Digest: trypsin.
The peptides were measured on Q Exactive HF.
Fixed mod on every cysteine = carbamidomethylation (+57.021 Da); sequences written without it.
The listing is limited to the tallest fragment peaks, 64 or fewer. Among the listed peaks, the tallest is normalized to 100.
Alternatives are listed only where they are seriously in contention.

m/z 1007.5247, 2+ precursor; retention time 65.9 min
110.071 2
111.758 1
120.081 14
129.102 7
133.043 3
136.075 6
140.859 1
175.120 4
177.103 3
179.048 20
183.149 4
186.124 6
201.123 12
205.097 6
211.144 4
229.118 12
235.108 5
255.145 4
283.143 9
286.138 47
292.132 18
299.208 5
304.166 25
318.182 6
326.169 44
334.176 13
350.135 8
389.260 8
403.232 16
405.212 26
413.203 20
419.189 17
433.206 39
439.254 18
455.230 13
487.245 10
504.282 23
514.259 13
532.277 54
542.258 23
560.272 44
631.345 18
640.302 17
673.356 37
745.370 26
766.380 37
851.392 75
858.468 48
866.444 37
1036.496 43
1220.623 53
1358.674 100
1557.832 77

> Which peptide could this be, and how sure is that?
DIGFVVYALGKPLDSFIC 99%

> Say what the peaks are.
- 179.048: y1
- 292.132: y2
- 851.392: y7
- 1036.496: y9
- 1220.623: y11
- 229.118: b2
- 286.138: b3
- 433.206: b4
- 532.277: b5
- 631.345: b6
- 514.259: b5-H2O
- 1557.832: b15-H2O
- 201.123: a2
- 405.212: a4
- 504.282: a5
- 177.103: int. GF-CO
- 183.149: int. PL-CO
- 186.124: int. GK
- 205.097: int. GF
- 211.144: int. PL
- 235.108: int. YA
- 299.208: int. LGK
- 304.166: int. GFV
- 318.182: int. IGF
- 326.169: int. PLD
- 334.176: int. VYA
- 350.135: int. DSF
- 403.232: int. GFVV
- 413.203: int. PLDS
- 560.272: int. PLDSF
- 673.356: int. PLDSFI
- 120.081: imm F
- 133.043: imm C(cam)
- 136.075: imm Y

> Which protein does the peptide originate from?
UDP-glucose 6-dehydrogenase (PPAR00522_LOCUS13861, A0A7S0YIZ8, Polytomella parva), residues 458 to 475.